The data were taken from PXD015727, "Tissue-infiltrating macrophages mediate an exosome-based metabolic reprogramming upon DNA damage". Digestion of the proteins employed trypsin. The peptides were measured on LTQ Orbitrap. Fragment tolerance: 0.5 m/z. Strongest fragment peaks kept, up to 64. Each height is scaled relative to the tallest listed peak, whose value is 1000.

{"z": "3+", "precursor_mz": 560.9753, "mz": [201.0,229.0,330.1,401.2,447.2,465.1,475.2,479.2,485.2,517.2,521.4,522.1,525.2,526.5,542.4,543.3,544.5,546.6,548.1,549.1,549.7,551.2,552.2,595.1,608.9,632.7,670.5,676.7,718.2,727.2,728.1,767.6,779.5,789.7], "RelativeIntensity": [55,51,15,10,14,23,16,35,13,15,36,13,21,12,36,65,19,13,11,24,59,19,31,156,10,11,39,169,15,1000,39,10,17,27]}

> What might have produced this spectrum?
DITYFIQQLLRDR
Confidence: 99%

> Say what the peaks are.
201.0 = a2, 229.0 = b2, 465.1 = y7^2, 521.4 = y8^2, 542.4 = y4-17, 595.1 = y9^2, 676.7 = y10^2, 727.2 = y11^2

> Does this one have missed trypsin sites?
1 left uncut: after R11.

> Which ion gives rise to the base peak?
The identity of the m/z 727.2 peak is y11^2: the last 11 residues (TYFIQQLLRDR), charge 2+.